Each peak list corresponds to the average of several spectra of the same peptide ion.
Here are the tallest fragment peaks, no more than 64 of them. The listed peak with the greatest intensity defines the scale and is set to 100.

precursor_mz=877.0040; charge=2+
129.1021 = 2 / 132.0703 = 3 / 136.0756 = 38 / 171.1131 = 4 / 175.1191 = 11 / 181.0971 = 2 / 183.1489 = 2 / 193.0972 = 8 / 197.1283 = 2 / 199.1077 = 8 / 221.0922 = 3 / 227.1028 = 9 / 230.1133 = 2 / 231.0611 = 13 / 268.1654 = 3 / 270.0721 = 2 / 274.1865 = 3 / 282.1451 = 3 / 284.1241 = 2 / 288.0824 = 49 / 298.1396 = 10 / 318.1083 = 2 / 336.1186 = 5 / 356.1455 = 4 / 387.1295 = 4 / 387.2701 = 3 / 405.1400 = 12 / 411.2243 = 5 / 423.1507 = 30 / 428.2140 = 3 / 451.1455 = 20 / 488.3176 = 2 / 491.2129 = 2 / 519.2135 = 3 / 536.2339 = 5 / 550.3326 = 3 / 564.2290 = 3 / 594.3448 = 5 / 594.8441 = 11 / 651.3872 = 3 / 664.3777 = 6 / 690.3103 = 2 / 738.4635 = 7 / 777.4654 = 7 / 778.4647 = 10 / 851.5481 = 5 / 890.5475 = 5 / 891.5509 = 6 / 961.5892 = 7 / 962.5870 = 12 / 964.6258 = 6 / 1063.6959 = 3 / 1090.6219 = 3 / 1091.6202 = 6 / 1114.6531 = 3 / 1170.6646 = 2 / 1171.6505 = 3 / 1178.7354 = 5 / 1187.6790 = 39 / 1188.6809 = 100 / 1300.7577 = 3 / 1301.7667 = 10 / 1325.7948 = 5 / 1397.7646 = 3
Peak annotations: 175.12 y(1), 488.32 y(4), 738.46 y(6), 851.55 y(7), 964.63 y(8), 1063.70 y(9), 1178.74 y(10), 1325.79 y(11), 199.11 b(2), 428.21 b(4), 690.31 b(6), 181.10 b(2)-H2O, 282.15 b(3)-H2O, 171.11 a(2)
Suggested sequence: PTTQFDVLIHILSLR, probability 90%
Mods: none | Monoisotopic mass: 1751.9934 Da | Cleavages seen: 9 of 14 | Taxon: Escherichia coli | Order taken from the database: P1-T2, T3-Q4, H10-I11, L12-L14

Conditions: The analysed material came from Escherichia coli. Fragmentation method: HCD.